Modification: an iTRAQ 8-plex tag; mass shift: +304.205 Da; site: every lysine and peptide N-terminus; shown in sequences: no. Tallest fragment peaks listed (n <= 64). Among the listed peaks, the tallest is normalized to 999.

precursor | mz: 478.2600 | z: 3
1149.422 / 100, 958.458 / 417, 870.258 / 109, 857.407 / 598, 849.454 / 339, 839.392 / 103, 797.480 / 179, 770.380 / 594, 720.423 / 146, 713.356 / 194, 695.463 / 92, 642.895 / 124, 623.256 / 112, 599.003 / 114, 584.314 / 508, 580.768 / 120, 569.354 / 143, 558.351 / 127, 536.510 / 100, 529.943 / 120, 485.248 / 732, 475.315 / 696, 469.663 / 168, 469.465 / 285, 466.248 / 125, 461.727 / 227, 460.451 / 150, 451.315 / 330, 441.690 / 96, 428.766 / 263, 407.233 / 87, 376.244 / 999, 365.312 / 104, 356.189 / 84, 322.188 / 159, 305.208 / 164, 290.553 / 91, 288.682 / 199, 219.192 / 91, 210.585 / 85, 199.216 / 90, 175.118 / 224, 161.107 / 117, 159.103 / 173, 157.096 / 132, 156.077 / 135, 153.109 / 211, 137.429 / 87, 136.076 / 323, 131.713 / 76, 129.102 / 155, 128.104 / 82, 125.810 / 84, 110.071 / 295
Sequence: AVTSGEVYFR
How sure: 99%
PTMs: only the fixed ones
Monoisotopic mass: 1431.7665 Da
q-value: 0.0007
From protein: Uncharacterized protein (PTTT1_LOCUS46591, A0A8J9X959)
Protein's organism: Phaeodactylum tricornutum
Observed mass: 1431.758 Da
Fragment matches:
175.118	y1
322.188	y2
485.248	y3
584.314	y4
713.356	y5
770.380	y6
857.407	y7
958.458	y8
376.244	b1
475.315	b2
720.423	b5
849.454	b6
839.392	y7-H2O
558.351	b3-H2O
136.076	immonium Y
305.208	cleaved tag

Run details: Organism: Phaeodactylum tricornutum. Sample conditions: material: cells. Digestion: trypsin. Data were collected on LTQ Orbitrap Velos.